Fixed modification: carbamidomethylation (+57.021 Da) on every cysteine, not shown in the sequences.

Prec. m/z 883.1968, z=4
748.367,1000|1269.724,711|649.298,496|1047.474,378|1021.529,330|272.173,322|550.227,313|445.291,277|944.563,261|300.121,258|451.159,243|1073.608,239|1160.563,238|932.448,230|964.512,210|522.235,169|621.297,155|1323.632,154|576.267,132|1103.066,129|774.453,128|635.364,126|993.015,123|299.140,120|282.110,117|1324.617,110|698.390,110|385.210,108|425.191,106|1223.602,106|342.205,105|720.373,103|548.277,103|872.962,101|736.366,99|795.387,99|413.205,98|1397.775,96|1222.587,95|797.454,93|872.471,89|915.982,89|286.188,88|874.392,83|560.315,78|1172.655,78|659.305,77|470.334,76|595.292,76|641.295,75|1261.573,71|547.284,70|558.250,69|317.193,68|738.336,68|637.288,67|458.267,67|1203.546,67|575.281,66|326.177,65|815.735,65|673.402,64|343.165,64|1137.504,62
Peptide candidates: not identified
Neutral mass: 3528.758 Da

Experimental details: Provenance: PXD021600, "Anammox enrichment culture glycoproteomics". Organisms in this study: Candidatus Kuenenia stuttgartensis and Candidatus Brocadia sapporoensis. Conditions of this sample: material: enrichment culture biomass. Proteins were digested with trypsin. The instrument in this experiment was Q Exactive; ions were fragmented by HCD.